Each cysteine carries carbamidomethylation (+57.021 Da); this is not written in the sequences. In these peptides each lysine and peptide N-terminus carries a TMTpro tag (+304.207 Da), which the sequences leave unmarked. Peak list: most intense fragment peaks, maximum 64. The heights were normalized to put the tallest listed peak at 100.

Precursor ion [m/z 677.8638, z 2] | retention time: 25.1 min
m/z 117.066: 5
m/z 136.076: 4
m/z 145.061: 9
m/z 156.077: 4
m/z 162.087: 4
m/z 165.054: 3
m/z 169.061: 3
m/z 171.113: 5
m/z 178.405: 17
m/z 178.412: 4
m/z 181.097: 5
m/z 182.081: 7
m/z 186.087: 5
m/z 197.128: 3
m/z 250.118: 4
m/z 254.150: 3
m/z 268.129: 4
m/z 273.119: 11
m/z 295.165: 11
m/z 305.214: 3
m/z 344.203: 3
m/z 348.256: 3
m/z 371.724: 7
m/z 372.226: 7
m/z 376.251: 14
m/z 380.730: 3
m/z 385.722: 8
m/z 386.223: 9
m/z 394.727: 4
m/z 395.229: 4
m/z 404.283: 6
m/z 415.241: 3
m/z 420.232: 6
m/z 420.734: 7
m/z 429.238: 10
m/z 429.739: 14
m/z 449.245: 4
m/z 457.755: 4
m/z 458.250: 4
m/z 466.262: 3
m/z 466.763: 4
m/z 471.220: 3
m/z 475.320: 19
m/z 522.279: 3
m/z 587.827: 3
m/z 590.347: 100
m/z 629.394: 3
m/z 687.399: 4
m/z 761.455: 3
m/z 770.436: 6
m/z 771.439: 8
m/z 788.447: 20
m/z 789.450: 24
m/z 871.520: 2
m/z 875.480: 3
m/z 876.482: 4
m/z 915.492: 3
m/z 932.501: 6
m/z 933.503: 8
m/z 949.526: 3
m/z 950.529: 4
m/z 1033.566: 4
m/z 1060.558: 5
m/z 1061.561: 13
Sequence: AVDPTSGQLY
Certainty: 99%
Runners-up: nothing close
Mods: only the fixed ones
Formula: C54[13C]7H96N12[15N]2O20
Monoisotopic mass: 1353.7101 Da
Intensity explained: 48%
Measured neutral mass: 1353.713 Da
Peptide ends: one end was not made by the enzyme
Order taken from the database: none
Assigned peaks: y_1+ at 182.081 | y_2+ at 295.165 | b_1+ at 376.251 | b_2+ at 475.320 | b_3+ at 590.347 | b_4+ at 687.399 | b_5+ at 788.447 | b_6+ at 875.480 | b_7+ at 932.501 | b_8+ at 1060.558 | b_5-H2O+ at 770.436 | a_1+ at 348.256 | int. SG-CO at 117.066 | int. SG at 145.061 | int. GQ at 186.087 | int. SGQ at 273.119 | int. PTSGQ at 471.220 | Imm-Y at 136.076 | tag ion at 305.214

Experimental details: Biological source: Homo sapiens. Peptides were produced with trypsin as the protease. The fragmentation method was HCD, and the measurements were made on Orbitrap Fusion Lumos.